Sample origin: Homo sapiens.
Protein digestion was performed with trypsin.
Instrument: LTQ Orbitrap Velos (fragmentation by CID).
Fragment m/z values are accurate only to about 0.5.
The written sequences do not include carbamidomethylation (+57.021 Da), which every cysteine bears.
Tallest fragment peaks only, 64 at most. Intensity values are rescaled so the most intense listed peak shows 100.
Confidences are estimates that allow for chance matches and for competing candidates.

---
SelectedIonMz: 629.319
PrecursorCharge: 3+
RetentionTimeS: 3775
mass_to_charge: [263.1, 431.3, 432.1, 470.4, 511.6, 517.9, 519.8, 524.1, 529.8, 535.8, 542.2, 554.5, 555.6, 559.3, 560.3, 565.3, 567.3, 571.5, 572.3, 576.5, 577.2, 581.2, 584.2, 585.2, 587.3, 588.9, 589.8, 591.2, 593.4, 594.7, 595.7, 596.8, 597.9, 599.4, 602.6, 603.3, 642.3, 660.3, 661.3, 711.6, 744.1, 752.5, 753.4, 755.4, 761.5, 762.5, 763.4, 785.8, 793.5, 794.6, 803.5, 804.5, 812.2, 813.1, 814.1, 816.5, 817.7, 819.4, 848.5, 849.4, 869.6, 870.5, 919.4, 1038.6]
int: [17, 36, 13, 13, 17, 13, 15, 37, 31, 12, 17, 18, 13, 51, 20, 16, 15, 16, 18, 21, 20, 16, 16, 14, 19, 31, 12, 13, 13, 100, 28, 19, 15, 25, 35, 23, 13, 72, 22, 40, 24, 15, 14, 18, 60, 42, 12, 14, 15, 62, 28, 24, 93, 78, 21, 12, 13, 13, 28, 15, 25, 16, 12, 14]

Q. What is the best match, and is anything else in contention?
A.
1. FDTTCK[Label:2H(4)]PLASTTQYSR[Label:13C(6)] | 99%

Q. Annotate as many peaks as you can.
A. b(2) at 263.1; y(3) at 431.3; y(3) 13C at 432.1; b(9)++ at 519.8; y(14)+++ or y(4)-NH3 at 542.2; y(4) at 559.3; y(4) 13C at 560.3; y(10)++ at 565.3; y(5) at 660.3; y(5) 13C at 661.3; y(12)++ at 711.6; y(6) at 761.5; y(14)++ at 812.2; y(7) at 848.5; y(7) 13C at 849.4; y(8) at 919.4; b(9) at 1038.6

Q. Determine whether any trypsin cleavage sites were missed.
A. It has none.